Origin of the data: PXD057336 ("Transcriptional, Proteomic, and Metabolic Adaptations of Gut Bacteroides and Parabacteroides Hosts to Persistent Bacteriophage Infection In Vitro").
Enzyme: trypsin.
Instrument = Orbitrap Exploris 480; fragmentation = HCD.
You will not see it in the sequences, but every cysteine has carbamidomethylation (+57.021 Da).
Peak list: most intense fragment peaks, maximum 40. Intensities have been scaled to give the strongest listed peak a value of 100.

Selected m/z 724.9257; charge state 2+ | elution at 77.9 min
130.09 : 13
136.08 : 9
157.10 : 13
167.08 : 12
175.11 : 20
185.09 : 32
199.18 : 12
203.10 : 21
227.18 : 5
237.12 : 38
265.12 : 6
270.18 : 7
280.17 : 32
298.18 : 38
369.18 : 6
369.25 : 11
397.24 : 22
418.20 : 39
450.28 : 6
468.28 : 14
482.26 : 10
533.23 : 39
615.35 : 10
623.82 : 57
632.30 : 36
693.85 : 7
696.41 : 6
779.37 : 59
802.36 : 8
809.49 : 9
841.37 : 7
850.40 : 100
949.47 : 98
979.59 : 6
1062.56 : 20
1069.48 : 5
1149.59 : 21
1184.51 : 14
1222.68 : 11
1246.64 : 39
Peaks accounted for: 130.09 is y1-NH3, 199.18 is a2, 227.18 is b2, 397.24 is y4-NH3, 696.41 is y7, 809.49 is y8, 979.59 is y10, 1222.68 is y13
Best match: ILGDAGILANPAPVK [fairly confident]
Chemical formula: C66H113N17O19 | Theoretical neutral mass: 1447.8399 Da | Precursor mass error: -2.1 ppm | Measured neutral mass: 1447.837 Da | Order taken from the database: G3-A5, G6-I7, A9-K15
Probably mixed in: TTPSIVAFVDGGER/2 at m/z 724.87, with 203.10 is b2, 418.20 is y4, 533.23 is y5, 632.30 is y6, 779.37 is y7, 850.40 is y8, 949.47 is y9, 1062.56 is y10, 1149.59 is y11, 1246.64 is y12